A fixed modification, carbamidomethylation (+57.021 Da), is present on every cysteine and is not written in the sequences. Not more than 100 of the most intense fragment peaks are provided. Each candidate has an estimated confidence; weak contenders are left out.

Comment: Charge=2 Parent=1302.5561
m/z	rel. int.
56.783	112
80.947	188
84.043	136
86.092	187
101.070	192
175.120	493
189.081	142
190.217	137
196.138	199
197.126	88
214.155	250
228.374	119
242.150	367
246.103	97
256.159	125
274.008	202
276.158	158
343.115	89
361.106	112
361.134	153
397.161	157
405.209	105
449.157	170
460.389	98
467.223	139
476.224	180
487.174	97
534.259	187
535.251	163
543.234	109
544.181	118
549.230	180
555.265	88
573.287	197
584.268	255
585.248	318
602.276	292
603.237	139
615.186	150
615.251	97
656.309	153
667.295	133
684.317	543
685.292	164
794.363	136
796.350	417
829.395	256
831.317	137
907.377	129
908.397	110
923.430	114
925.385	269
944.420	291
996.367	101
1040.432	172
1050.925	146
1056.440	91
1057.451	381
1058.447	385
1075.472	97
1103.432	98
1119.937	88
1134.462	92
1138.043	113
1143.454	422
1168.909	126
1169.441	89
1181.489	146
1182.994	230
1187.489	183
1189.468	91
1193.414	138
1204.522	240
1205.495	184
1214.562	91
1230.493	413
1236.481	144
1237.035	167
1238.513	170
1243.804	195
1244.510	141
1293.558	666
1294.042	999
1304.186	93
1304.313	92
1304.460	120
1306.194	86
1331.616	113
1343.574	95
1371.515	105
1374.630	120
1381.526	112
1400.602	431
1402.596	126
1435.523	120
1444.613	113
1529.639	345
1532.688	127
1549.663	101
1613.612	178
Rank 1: QLTGSDVQDMEGLSSMEFDEETR
Chance of being right: 99%
Alternatives: none
Mods: none | Formula: C105H166N28O45S2 | Explained intensity: 54% | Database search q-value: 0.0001 | From protein: Phosphoesterase (hflC, I3R2N0) | Precursor neutral mass: 2603.098 Da | Order not shown by the fragments: T3-D6, V7-Q8, F18-D19, E21-T22
Interpreted peaks: {"y1": 175.120, "y3": 405.209, "y4": 534.259, "y6": 796.350, "y7": 925.385, "y8": 1056.440, "y9": 1143.454, "y10": 1230.493, "y11": 1343.574, "y12": 1400.602, "y13": 1529.639, "y22++": 1238.513, "b2": 242.150, "b6": 602.276, "b8": 829.395, "b9": 944.420, "b10": 1075.472, "b11": 1204.522, "b13": 1374.630, "y7-H2O": 907.377, "y18-NH3++": 1050.925, "b6-H2O": 584.268, "b6-NH3": 585.248, "b7-NH3": 684.317, "b10-H2O": 1057.451, "b10-NH3": 1058.447, "b11-NH3": 1187.489, "b12-NH3": 1244.510, "b14-NH3": 1444.613, "a1": 101.070, "a2": 214.155, "precursor-H2O++": 1293.558, "precursor-NH3++": 1294.042, "internal-TGSD": 361.134, "immonium E-H2O": 84.043}

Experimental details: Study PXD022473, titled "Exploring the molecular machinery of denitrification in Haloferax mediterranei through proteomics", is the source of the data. The sample derives from Haloferax mediterranei ATCC 33500. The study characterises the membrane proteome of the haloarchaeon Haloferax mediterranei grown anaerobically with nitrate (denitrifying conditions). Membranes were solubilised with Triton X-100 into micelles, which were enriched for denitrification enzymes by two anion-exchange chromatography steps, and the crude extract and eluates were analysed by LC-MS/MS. Sample conditions: strain: R-4 (ATCC 33500); material: membrane fraction (detergent micelles); genotype: wild type; treatment: anaerobic with 50 mM nitrate (denitrifying); time: 6 days anaerobic incubation; medium: 20% salt water with 0.5% yeast extract; extract: Triton X-100 solubilised membrane proteins; method: reversed-phase peptide LC, positive ESI QTOF, Auto MS/MS. Digested with trypsin. The experiment used CID for fragmentation.